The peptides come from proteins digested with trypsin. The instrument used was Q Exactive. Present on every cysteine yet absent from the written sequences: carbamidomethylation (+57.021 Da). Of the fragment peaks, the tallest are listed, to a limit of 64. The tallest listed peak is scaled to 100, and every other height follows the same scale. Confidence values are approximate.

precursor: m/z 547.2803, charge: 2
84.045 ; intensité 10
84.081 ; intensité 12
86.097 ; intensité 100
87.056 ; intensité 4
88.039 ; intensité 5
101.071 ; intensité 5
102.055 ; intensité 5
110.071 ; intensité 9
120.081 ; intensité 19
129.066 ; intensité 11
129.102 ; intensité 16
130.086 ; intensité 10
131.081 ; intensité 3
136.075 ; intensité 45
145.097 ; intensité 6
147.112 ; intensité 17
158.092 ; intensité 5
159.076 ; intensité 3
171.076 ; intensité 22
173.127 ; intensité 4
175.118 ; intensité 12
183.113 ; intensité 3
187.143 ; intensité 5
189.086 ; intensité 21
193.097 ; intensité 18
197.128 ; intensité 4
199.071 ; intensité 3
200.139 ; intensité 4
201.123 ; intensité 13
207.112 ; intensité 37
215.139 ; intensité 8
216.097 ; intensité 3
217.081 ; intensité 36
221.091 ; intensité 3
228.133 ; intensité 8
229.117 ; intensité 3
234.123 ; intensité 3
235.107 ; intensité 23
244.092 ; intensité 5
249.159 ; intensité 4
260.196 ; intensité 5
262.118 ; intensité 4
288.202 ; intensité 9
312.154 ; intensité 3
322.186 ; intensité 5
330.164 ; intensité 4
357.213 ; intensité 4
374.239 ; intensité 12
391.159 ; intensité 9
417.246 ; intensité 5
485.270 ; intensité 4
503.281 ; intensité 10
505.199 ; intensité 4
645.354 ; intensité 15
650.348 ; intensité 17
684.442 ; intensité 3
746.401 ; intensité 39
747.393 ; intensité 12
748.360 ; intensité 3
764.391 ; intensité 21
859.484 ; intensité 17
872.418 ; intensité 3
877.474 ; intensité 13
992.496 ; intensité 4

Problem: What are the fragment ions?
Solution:
147.11  y1
260.20  y2
374.24  y3
503.28  y4
650.35  y5
764.39  y6
877.47  y7
992.50  y8
217.08  b2
330.16  b3
129.10  y1-H2O
130.09  y1-NH3
357.21  y3-NH3
485.27  y4-H2O
199.07  b2-H2O
312.15  b3-H2O
189.09  a2
200.14  internal LN-CO
201.12  internal DL-CO
216.10  internal EN-CO
228.13  internal LN
229.12  internal DL
234.12  internal NF-CO
244.09  internal EN
262.12  internal NF
391.16  internal NFE
505.20  internal NFEN
84.05  imm(E-H2O)
84.08  imm(K-NH3)
86.10  imm(L/I)
87.06  imm(N)
88.04  imm(D)
102.06  imm(E)
120.08  imm(F)

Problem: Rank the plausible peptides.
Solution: TDLNFENLK (prob. 0.99)

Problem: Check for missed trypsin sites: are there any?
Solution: Missed cleavages: none.

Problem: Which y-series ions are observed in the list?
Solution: y1, y2, y3, y4, y5, y6, y7 and y8.

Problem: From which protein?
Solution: creatine kinase (ckma, A2BHA3), residues 108 to 116.